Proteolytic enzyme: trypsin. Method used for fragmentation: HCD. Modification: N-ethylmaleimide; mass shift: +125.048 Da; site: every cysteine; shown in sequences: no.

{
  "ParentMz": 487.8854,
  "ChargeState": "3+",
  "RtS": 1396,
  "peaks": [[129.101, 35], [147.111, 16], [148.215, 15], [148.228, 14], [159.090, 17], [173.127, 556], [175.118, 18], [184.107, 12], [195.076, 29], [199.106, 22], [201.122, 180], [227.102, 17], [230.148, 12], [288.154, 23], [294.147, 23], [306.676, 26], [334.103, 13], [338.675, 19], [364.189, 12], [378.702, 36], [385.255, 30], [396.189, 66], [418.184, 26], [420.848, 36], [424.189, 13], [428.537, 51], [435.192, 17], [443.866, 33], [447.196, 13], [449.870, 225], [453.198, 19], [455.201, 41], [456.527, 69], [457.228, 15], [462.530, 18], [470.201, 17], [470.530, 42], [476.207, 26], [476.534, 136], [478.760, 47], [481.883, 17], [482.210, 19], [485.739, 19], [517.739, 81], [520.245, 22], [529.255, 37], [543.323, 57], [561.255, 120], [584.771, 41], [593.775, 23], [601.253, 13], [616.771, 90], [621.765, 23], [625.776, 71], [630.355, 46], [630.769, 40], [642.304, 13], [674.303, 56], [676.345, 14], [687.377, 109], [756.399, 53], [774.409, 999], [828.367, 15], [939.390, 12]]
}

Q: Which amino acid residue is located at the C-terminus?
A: Lysine (K).

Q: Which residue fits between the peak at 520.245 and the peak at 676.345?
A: With a residue mass of 156.101, arginine (R) matches the gap of 156.100.

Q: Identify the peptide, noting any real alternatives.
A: NPESGWDRPEM(ox)K
Estimated confidence: 99%
Also possible: n/a

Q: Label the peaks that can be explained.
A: y1 147.11, y2 294.15, y4 520.25, y5 676.35, y5++ 338.68, y6++ 396.19, y8++ 517.74, y9++ 561.26, y10++ 625.78, y11++ 674.30, y11+++ 449.87, y1-H2O 129.10, y2-CH4SO 230.15, y5-CH4SO++ 306.68, y6-CH4SO++ 364.19, y8-CH4SO++ 485.74, y9-CH4SO++ 529.26, y10-CH4SO++ 593.78, y10-H2O++ 616.77, y11-CH4SO++ 642.30, b2-NH3 195.08, a2 184.11, parent-H2O+++ 481.88, parent-NH3+++ 482.21, imm(W) 159.09